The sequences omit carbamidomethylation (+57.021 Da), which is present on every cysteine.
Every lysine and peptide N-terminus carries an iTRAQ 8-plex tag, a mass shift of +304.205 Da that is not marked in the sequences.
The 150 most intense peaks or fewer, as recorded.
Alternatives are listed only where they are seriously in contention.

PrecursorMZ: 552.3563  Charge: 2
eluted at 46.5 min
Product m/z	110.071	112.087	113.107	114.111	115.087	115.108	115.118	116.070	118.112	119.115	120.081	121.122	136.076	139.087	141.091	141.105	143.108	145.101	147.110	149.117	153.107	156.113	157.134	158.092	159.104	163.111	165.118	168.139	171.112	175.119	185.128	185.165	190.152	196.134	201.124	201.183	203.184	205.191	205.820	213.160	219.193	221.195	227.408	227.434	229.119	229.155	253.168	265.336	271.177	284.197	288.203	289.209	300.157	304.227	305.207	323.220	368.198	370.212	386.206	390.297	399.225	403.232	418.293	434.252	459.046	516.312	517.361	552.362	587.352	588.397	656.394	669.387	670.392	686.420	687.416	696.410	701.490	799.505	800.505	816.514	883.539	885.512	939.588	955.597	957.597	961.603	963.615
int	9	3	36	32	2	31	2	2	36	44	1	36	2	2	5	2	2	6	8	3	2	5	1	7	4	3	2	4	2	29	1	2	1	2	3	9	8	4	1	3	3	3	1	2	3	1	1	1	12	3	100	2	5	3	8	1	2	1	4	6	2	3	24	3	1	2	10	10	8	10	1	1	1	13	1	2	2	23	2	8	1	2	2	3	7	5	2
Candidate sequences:
* IVALDLR (0.95)
Modified residues: only the fixed ones
Mass error: -3.3 ppm
Explained intensity: 73%
Observed mass: 1102.698 Da
Order not fixed by the main ion series: none
Marked peaks: 175.119: y(1) +R, 288.203: y(2) +L, 403.232: y(3) +D, 516.312: y(4) +L, 587.352: y(5) +A, 686.420: y(6) +V, 418.293: b(1) +I, 517.361: b(2) +V, 588.397: b(3) +A, 701.490: b(4) +L, 816.514: b(5) +D, 158.092: y(1)-NH3, 271.177: y(2)-NH3, 386.206: y(3)-NH3, 669.387: y(6)-NH3, 390.297: a(1), 552.362: precursor++, 157.134: int(AL-CO), 171.112: int(VA), 185.128: int(AL), 201.124: int(LD-CO), 229.119: int(LD), 284.197: int(VAL), 300.157: int(ALD), 399.225: int(VALD), 112.087: imm. R-NH3, 113.107: reporter, 114.111: reporter, 115.108: reporter, 115.118: reporter, 118.112: reporter, 119.115: reporter, 121.122: reporter, 289.209: y(2) isotope, 670.392: y(6)-NH3 isotope

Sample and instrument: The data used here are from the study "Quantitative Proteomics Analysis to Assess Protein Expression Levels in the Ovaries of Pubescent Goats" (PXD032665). Taxon: Capra hircus. Sample details: strain: Anhui white goat; material: ovary; itraq mix: prepubertal and pubertal ovaries. The digestion used trypsin. Recorded on Q Exactive HF.